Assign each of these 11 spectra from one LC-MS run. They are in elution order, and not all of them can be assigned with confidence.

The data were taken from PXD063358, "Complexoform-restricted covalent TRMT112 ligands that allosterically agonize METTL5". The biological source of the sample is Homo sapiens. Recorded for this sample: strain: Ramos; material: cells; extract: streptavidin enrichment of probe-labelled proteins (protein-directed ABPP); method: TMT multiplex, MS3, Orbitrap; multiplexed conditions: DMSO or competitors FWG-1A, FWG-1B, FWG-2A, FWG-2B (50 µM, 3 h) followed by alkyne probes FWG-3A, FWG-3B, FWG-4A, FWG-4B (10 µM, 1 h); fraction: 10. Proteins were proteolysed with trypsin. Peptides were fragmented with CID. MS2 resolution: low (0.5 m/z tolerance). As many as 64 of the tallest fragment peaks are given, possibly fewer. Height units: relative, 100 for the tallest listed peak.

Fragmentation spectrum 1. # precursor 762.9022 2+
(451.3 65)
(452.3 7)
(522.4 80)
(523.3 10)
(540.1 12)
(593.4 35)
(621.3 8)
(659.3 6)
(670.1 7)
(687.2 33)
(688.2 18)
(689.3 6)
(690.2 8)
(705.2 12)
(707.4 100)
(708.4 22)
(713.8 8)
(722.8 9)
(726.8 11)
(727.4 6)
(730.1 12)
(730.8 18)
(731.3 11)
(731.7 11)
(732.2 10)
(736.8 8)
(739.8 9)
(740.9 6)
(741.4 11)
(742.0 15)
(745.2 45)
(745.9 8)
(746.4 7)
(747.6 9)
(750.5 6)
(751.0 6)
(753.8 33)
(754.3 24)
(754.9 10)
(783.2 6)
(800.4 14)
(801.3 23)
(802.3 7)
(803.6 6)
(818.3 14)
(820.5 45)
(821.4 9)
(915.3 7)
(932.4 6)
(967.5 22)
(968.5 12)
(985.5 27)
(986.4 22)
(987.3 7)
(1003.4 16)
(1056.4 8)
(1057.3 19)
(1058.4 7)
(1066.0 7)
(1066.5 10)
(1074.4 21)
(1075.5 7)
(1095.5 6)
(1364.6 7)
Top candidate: none found
Observed mass: 1523.790 Da

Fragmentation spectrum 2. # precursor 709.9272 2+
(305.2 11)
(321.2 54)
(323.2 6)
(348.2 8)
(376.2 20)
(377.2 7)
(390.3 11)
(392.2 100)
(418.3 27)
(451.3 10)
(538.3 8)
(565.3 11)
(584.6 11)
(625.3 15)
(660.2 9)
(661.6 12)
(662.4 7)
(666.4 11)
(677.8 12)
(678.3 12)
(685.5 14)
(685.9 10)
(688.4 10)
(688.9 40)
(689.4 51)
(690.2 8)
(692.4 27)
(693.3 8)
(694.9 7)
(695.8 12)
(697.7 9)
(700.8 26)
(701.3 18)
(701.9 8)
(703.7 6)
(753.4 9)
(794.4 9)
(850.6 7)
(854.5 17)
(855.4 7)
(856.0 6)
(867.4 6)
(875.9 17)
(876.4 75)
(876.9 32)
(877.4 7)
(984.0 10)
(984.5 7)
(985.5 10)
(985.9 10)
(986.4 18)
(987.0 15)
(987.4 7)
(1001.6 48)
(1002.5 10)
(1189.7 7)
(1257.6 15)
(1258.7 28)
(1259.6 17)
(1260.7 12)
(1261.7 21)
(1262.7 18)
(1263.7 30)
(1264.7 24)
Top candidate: not identified
Observed mass: 1417.840 Da

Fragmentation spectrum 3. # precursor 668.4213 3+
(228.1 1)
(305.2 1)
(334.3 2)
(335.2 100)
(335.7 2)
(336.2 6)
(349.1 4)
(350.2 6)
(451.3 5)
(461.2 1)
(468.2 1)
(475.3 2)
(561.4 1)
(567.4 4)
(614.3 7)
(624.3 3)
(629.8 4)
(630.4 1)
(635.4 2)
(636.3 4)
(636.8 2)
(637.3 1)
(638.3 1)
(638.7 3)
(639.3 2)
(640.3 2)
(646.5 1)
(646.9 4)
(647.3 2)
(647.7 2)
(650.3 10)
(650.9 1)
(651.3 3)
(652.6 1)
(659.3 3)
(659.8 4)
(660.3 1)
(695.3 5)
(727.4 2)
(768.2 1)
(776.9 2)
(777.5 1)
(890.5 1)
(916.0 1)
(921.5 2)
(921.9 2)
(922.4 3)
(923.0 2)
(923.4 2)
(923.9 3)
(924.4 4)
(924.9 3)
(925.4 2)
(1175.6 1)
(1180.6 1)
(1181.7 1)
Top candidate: none found
Observed mass: 2002.242 Da

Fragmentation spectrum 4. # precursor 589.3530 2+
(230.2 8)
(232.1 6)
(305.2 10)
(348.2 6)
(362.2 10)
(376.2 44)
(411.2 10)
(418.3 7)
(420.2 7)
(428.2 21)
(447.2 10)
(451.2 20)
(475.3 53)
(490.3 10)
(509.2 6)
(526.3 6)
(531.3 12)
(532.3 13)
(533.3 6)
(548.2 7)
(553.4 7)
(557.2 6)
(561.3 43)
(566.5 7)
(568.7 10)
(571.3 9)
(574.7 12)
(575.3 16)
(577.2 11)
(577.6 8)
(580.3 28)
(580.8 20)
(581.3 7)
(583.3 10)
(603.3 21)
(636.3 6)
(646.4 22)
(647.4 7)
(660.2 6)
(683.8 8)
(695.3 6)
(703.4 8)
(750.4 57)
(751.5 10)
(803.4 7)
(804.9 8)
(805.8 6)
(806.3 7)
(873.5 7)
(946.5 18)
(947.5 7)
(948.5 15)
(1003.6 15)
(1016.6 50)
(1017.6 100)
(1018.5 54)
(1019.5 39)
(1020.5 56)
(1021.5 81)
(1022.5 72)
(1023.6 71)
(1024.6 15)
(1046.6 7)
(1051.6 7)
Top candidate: [TMTpro]-GLGNPFLR
P(correct): 35%
Not ruled out: [TMTpro]-LGGNPLFR, 20%; [TMTpro]-GLQVLMGR, 5%
The evidence is split between these peptides.
Observed mass: 1176.691 Da
Fragment ions, taking the likeliest candidate: 703.4 [y6] | 362.2 [b1] | 475.3 [b2] | 1003.6 [b7] | 418.3 [y3-NH3] | 873.5 [b6-NH3] | 447.2 [a2] | 532.3 [b3 or y4] | 646.4 [y5 or b4] | 580.3 [p-H2O^2+]

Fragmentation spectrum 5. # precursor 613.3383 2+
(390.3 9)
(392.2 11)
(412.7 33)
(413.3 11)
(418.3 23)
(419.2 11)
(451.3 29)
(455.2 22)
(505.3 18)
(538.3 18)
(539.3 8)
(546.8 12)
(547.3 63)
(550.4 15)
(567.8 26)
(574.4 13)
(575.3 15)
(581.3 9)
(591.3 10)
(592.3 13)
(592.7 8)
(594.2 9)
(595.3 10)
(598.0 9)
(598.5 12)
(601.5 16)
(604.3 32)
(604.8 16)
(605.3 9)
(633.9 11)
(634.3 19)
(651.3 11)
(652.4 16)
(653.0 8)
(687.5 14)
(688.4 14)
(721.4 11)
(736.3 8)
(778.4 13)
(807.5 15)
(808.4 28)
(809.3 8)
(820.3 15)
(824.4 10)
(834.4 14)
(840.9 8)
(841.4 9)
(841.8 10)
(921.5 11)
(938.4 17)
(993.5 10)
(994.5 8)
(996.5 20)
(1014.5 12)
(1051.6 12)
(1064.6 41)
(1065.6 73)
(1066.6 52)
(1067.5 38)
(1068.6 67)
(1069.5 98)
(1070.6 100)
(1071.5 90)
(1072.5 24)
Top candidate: [TMTpro]-SLSESAATR
P(correct): 65%
Observed mass: 1224.662 Da
Fragment ions: 418.3 [y4] | 634.3 [y6] | 834.4 [y8] | 392.2 [b1] | 592.3 [b3] | 808.4 [b5] | 1051.6 [b8] | 574.4 [b3-H2O] | 505.3 [y5 or b2] | 721.4 [y7 or b4] | 604.3 [p-H2O^2+] | 809.3 [b5 isotope]

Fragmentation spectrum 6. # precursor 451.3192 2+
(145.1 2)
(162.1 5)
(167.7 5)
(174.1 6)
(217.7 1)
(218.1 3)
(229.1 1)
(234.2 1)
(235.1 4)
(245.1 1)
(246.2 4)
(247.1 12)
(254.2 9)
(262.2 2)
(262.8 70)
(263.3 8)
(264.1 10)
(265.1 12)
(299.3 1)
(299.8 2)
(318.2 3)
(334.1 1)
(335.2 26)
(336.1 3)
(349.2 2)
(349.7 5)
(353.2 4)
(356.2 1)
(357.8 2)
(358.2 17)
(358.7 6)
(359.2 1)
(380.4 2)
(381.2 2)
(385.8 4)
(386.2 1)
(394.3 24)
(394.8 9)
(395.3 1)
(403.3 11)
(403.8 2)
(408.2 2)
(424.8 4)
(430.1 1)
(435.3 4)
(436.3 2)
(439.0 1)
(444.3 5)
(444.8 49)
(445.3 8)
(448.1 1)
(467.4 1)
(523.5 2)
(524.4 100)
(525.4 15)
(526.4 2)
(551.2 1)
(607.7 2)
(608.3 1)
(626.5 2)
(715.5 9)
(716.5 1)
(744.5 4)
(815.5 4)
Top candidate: none found
Observed mass: 900.624 Da

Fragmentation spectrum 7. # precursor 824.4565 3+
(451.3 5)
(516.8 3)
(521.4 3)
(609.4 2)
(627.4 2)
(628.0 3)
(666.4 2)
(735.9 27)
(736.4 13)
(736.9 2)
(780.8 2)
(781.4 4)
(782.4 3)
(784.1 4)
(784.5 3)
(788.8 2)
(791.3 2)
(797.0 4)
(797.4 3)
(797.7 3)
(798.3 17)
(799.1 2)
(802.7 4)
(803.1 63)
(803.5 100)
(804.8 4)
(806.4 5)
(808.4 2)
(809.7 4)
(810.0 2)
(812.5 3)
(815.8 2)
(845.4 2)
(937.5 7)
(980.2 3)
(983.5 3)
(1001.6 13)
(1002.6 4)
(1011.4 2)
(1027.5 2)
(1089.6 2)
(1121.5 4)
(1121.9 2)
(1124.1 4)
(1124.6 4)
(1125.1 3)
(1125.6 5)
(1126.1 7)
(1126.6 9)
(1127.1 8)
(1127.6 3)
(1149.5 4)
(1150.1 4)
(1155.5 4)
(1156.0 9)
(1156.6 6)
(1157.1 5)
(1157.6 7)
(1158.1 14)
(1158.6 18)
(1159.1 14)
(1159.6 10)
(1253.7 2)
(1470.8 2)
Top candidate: [TMTpro]-C[Carbamidomethyl]LANLRPLLDSGTM[Oxidation]GTK[TMTpro]
P(correct): 35%
Observed mass: 2470.348 Da
Fragment ions: 451.3 [y1] | 609.4 [y3] | 1001.6 [y7] | 798.3 [y12^2+] | 1470.8 [b10] | 735.9 [b10^2+] | 983.5 [y7-H2O] | 1002.6 [y7 isotope]

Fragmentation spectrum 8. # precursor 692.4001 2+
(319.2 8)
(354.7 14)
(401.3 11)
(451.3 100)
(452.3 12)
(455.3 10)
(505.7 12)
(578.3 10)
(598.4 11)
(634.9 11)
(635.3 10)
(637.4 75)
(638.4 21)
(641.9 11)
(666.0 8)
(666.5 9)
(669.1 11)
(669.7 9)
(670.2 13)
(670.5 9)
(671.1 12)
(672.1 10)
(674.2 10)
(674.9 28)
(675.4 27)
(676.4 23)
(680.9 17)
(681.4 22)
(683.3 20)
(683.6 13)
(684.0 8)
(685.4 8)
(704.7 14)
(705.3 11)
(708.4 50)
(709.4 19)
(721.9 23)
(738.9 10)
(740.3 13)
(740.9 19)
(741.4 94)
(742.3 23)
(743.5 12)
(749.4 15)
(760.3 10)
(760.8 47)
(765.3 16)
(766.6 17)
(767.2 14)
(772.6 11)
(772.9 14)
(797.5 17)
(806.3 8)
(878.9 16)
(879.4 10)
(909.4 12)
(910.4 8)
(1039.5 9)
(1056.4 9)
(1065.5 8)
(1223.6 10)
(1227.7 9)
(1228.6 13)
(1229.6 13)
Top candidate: [TMTpro]-TFPFLEGLR
P(correct): 25%
Observed mass: 1382.786 Da
Fragment ions: 797.5 [b4] | 1039.5 [b6] | 683.3 [p-H2O^2+]

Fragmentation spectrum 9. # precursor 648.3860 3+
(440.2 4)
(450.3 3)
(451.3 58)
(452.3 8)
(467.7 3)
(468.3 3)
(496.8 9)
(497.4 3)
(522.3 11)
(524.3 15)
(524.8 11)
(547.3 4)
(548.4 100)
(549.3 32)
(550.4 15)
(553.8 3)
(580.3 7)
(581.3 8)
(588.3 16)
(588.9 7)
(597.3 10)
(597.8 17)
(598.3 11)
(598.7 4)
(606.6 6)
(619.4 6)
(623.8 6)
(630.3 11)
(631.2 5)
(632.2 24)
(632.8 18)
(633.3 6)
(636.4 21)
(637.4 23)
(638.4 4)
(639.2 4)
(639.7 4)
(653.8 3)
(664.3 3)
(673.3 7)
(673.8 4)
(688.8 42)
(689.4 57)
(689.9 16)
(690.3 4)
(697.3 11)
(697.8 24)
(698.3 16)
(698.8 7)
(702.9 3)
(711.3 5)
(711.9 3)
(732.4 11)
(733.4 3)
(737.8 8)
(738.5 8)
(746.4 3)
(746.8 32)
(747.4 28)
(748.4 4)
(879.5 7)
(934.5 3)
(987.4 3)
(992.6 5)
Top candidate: [TMTpro]-NSILFLNSLDAK[TMTpro]
P(correct): 95%
Theoretical neutral mass: 1942.1385 Da
Error: -1.2 ppm
Share of listed intensity explained: 24%
Species: Homo sapiens
Observed mass: 1942.136 Da
Fragment ions: 451.3 [y1] | 522.3 [y2] | 637.4 [y3] | 732.4 [b4] | 879.5 [b5] | 992.6 [b6] | 496.8 [b6^2+] | 746.8 [b11^2+] | 588.3 [b8-H2O^2+] | 597.3 [b8^2+ or y8-H2O^2+] | 452.3 [y1 isotope] | 638.4 [y3 isotope]

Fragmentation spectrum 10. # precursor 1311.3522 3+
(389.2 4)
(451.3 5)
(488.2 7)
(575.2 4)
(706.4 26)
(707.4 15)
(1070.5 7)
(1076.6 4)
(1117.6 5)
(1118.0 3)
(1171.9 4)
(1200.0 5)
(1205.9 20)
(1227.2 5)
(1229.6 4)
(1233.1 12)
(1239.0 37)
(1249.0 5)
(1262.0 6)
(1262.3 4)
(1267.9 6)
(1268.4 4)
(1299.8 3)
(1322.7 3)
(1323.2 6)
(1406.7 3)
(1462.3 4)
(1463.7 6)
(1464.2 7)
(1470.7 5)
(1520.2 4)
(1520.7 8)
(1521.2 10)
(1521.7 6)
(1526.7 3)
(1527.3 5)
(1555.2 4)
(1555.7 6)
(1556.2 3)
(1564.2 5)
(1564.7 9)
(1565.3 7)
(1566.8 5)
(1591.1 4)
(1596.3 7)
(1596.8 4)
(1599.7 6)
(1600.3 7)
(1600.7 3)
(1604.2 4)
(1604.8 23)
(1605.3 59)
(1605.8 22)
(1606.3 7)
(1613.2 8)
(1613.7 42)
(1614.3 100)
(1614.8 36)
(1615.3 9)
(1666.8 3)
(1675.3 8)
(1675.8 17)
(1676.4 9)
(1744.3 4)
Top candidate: unknown
Observed mass: 3931.035 Da

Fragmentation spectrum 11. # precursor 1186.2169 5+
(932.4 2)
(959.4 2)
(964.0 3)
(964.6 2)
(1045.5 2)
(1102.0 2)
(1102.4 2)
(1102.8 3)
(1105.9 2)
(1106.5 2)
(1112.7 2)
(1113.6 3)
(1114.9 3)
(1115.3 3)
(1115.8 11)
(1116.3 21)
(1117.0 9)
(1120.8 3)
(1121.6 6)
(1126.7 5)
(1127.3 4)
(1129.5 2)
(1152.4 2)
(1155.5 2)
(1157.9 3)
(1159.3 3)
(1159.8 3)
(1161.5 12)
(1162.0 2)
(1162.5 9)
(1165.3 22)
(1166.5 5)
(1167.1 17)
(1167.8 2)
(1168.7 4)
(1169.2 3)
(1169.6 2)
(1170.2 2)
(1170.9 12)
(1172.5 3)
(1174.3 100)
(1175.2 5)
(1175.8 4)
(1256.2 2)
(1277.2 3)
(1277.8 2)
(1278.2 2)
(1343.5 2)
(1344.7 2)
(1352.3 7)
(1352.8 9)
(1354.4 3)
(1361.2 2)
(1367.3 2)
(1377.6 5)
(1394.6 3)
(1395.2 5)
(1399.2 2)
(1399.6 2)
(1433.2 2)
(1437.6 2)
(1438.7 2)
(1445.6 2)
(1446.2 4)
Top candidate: none found
Observed mass: 5926.048 Da